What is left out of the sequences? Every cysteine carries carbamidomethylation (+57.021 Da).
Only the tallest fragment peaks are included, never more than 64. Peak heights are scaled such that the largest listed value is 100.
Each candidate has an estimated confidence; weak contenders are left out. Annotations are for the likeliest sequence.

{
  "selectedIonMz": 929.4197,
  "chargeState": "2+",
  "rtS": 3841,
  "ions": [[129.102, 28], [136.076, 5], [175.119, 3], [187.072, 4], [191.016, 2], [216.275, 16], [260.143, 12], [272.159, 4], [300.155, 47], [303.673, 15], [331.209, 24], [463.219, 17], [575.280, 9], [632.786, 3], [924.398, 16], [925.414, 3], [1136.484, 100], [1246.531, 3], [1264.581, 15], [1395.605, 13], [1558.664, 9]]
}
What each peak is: 136.08 [immonium Y]; 175.12 [y1]; 187.07 [b2]; 260.14 [internal-MK]; 272.16 [a3]; 300.16 [b3]; 331.21 [y3]; 463.22 [b4]; 575.28 [y5]; 632.79 [y11++]; 924.40 [y8]; 1136.48 [y10]; 1264.58 [y11]; 1395.61 [y12]; 1558.66 [y13]
Call: DAIYMKPDFSDEDGVR
ID confidence: very strong
Modified residues: none | Formula: C80H120N20O29S | Monoisotopic mass: 1856.8251 Da | Share of listed intensity explained: 81% | Bonds covered: 9 of 15 | Taxon: Streptococcus mutans | Observed mass: 1856.825 Da | Residues the ladder does not order: D1-A2, P7-D8, F9-D11, E12-D13, G14-V15

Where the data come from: The origin of the sample is Streptococcus mutans serotype C. Sample details: material: cytoplasmic membrane; medium: Terleckyj defined medium; genotype: wild type. The digest was prepared with trypsin. Run on Q Exactive HF.